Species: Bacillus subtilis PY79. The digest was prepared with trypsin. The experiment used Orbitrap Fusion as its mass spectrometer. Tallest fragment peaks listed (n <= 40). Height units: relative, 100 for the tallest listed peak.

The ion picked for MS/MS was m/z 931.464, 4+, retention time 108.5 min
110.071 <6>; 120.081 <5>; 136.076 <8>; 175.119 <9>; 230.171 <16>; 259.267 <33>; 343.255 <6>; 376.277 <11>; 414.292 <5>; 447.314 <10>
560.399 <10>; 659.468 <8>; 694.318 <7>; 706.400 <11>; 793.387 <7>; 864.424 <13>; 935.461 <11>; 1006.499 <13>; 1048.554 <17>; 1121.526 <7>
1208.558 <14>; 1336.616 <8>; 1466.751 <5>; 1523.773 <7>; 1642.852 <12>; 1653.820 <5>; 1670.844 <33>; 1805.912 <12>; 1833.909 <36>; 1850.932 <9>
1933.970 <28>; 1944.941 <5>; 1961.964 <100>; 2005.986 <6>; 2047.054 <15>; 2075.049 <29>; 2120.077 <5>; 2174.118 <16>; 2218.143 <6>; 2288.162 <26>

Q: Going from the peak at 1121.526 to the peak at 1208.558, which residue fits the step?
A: The interval measures 87.032 and matches serine (S), residue mass 87.032.

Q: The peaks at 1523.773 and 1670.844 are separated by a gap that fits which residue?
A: The interval measures 147.071 and matches phenylalanine (F), residue mass 147.068.

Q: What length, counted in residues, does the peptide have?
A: The peptide has 30 residues.

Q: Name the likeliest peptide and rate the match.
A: (tmt)-LAYEINDFRDGFYQIVNVQSDAAAVQEFDR 99%

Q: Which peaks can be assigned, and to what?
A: 120.081: imm. F | 136.076: imm. Y | 175.119: y_1 | 230.171: tag ion | 343.255: b_1 | 414.292: b_2 | 694.318: y_5 | 706.400: b_4 | 793.387: y_6 | 864.424: y_7 | 935.461: y_8 | 1006.499: y_9 | 1048.554: b_7 | 1121.526: y_10 | 1208.558: y_11 | 1336.616: y_12 | 1466.751: b_10 | 1523.773: b_11 | 1642.852: a_12 | 1653.820: b_12-NH3 | 1670.844: b_12 | 1805.912: a_13 | 1833.909: b_13 | 1933.970: a_14 | 1944.941: b_14-NH3 | 1961.964: b_14 | 2047.054: a_15 | 2075.049: b_15 | 2174.118: b_16 | 2288.162: b_17